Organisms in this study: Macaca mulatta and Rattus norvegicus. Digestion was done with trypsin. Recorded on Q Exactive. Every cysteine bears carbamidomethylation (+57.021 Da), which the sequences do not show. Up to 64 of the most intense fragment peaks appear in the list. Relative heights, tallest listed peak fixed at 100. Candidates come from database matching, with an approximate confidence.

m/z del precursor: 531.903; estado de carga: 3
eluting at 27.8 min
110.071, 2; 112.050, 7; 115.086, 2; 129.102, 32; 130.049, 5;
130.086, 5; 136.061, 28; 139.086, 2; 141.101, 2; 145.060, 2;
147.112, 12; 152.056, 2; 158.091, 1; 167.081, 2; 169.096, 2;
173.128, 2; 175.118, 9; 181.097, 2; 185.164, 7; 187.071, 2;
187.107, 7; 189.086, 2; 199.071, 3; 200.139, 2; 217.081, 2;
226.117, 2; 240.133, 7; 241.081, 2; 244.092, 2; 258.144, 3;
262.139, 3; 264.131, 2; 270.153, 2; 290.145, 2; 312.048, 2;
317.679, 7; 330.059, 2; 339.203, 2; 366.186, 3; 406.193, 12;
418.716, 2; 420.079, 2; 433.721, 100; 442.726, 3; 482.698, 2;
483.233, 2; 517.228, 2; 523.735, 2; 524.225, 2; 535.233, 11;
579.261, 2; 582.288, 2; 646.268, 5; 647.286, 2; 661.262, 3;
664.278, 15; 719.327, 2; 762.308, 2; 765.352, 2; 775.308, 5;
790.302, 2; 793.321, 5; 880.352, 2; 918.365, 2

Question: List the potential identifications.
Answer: {"EKVGGEGGSEEEGSDK": "near certain"}

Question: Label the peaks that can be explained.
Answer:
y1: 147.112
y2: 262.139
y4: 406.193
y5: 535.233
y6: 664.278
y7: 793.321
y8: 880.352
b2: 258.144
y1-H2O: 129.102
y1-NH3: 130.086
y5-H2O: 517.228
y6-H2O: 646.268
y7-H2O: 775.308
b2-H2O: 240.133
b3-H2O: 339.203
b6-H2O: 582.288
int GGE: 244.092

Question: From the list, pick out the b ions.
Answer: b2.

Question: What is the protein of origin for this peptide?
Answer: Neurofilament medium polypeptide (NEFM, F6XT64, Macaca mulatta), residues 778 to 793; the same sequence is also encoded elsewhere (other genes: 1).

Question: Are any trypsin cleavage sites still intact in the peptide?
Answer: The missed-cleavage count is 1, with no cut after K2.

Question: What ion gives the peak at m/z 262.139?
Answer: The peak at m/z 262.139 is y2: the last 2 residues (DK), charge 1+.